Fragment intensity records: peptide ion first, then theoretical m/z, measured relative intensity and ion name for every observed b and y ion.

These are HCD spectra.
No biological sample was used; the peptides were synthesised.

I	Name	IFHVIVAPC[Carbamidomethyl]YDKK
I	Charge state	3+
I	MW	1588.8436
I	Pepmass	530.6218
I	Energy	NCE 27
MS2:
  147.1128  18 (y1)
  261.1598  7 (b2)
  275.2078  27 (y2)
  277.1526  5 (y4++)
  355.2234  4 (b6++)
  390.2347  4 (y3)
  390.7420  4 (b7++)
  398.2187  21 (b3)
  405.6944  100 (y6++)
  439.2683  4 (b8++)
  441.2129  19 (y7++)
  490.7471  4 (y8++)
  497.2871  28 (b4)
  547.2892  10 (y9++)
  553.2980  15 (y4)
  596.8234  15 (y10++)
  610.3712  31 (b5)
  658.3288  4 (b11++)
  665.3528  47 (y11++)
  709.4396  39 (b6)
  713.3287  19 (y5)
  738.8870  20 (y12++)
  780.4767  34 (b7)
  810.3815  89 (y6)
  881.4186  13 (y7)
  980.4870  6 (y8)
  1093.5710  9 (y9)
//

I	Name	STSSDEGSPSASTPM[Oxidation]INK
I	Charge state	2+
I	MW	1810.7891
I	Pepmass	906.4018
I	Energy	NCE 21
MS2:
  147.1128  5 (y1)
  189.0870  1 (b2)
  261.1557  13 (y2)
  363.1510  2 (b4)
  374.2398  3 (y3)
  478.1780  7 (b5)
  521.2752  2 (y4)
  531.2684  1 (y10++)
  607.2206  12 (b6)
  618.3279  48 (y5)
  664.2421  7 (b7)
  719.3756  16 (y6)
  725.3300  3 (y14++)
  751.2740  41 (b8)
  768.8459  4 (y15++)
  806.4077  21 (y7)
  812.3619  17 (y16++)
  877.4448  9 (y8)
  935.3589  4 (b10)
  964.4768  4 (y9)
  1006.3960  10 (b11)
  1061.5295  100 (y10)
  1093.4280  7 (b12)
  1148.5616  12 (y11)
  1194.4757  16 (b13)
  1205.5830  25 (y12)
  1334.6256  9 (y13)
  1438.5638  2 (b15)
  1449.6526  4 (y14)
  1551.6479  5 (b16)
  1665.6908  2 (b17)
//

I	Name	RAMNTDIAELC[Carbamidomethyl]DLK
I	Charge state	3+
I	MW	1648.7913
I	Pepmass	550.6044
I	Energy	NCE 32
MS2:
  147.1128  6 (y1)
  228.1455  2 (b2)
  237.1181  1 (b4++)
  260.1969  11 (y2)
  268.1309  1 (y4++)
  287.6419  3 (b5++)
  324.6729  1 (y5++)
  345.1554  3 (b6++)
  359.1860  8 (b3)
  375.2238  7 (y3)
  401.6974  1 (b7++)
  424.7128  1 (y7++)
  437.2160  1 (b8++)
  473.2289  12 (b4)
  481.2548  1 (y8++)
  501.7373  1 (b9++)
  535.2545  18 (y4)
  574.2766  8 (b5)
  648.3385  23 (y5)
  689.3035  100 (b6)
  777.3811  24 (y6)
  802.3876  15 (b7)
  848.4182  35 (y7)
  873.4247  5 (b8)
  961.5023  6 (y8)
  1002.4673  5 (b9)
  1076.5293  1 (y9)
  1115.5514  1 (b10)
//

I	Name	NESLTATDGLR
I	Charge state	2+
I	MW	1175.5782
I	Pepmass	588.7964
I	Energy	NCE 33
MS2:
  175.1190  14 (y1)
  244.0928  61 (b2)
  288.2030  1 (y2)
  331.1248  18 (b3)
  345.2245  44 (y3)
  367.1956  1 (y7++)
  444.2089  1 (b4)
  460.2514  7 (y4)
  545.2566  3 (b5)
  561.2991  30 (y5)
  632.3362  51 (y6)
  733.3839  100 (y7)
  846.4680  38 (y8)
  933.5000  88 (y9)
  1062.5426  2 (y10)
//

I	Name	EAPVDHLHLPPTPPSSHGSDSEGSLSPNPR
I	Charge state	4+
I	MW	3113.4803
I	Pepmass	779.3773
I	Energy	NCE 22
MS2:
  175.1190  2 (y1)
  201.0870  5 (b2)
  450.2221  3 (b8++)
  483.2674  8 (y4)
  506.7642  12 (b9++)
  555.2905  6 (b10++)
  570.2994  9 (y5)
  603.2784  3 (y18+++)
  654.3408  6 (b12++)
  669.3118  3 (y20+++)
  683.3835  5 (y6)
  701.6628  100 (y21+++)
  720.3433  2 (b21+++)
  739.3575  6 (y22+++)
  751.3936  3 (b14++)
  763.3575  5 (b22+++)
  811.3753  4 (b24+++)
  827.4370  5 (y8)
  855.8875  3 (y17++)
  899.4370  4 (b8)
  904.4139  17 (y18++)
  906.7671  4 (y26+++)
  954.9377  4 (y19++)
  972.1408  14 (y28+++)
  1003.4641  12 (y20++)
  1012.5211  23 (b9)
  1051.9905  19 (y21++)
//